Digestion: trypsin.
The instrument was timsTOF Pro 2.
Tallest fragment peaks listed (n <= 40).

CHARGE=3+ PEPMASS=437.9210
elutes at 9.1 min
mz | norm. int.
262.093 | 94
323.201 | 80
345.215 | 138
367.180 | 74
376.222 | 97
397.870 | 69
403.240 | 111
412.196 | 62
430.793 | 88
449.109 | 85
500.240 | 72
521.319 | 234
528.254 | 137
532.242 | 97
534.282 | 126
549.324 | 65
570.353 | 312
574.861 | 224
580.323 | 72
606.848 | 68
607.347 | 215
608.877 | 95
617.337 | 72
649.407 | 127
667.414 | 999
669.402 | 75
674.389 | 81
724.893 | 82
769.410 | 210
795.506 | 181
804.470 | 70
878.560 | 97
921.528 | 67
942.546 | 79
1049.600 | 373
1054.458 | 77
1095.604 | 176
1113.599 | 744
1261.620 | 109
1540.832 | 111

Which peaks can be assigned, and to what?
y3	345.215
y5	570.353
y6	667.414
y7	795.506
y8	942.546
y10	1113.599
y11^2	606.848
y6-H2O	649.407
y10-H2O	1095.604

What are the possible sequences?
VVGNM[Oxidation]KPPKPTK (99%)

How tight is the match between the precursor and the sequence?
Theoretical m/z 437.9200; mass error +2.4 ppm.

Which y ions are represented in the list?
y3, y5, y6, y7, y8, y10 and y11.

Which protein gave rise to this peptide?
Transcriptional repressor CTCF (CTCF, P49711), residues 245 to 256.